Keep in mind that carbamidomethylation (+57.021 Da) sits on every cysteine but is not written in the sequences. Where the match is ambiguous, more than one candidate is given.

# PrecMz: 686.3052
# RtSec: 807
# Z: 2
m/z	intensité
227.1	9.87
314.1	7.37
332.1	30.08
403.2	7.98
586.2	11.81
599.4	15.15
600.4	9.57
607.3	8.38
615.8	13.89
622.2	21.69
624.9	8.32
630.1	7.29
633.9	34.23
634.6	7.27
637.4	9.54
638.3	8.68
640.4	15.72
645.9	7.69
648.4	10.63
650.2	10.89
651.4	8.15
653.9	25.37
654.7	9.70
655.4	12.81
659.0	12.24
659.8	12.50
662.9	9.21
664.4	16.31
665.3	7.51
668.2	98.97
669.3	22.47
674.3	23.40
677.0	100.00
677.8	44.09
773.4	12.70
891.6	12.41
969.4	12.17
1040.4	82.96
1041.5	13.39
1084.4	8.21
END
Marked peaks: 332.1 y3, 403.2 y4, 773.4 y8, 1084.4 y11, 586.2 y12^2+, 630.1 y13^2+, 599.4 b6, 969.4 b10, 1040.4 b11, 633.9 b13^2+, 314.1 y3-18, 677.0 precursor-18^2+, 1041.5 b11 13C
Proposed sequence: LSSSSHPGSEAPES
Certainty: almost certain
PTMs: none
Formula: C55H86N16O25
Precursor error: +0.6 ppm
Explained intensity: 43%
Observed mass: 1370.596 Da
Order not shown by the fragments: S4-H6, P7-E10, P12-E13

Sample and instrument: The sample: run type: standard; material: synthetic tryptic peptide pool. Fragmentation: CID; instrument: Orbitrap Fusion ETD. Fragment m/z values are accurate only to about 0.5. Origin: chemical peptide synthesis.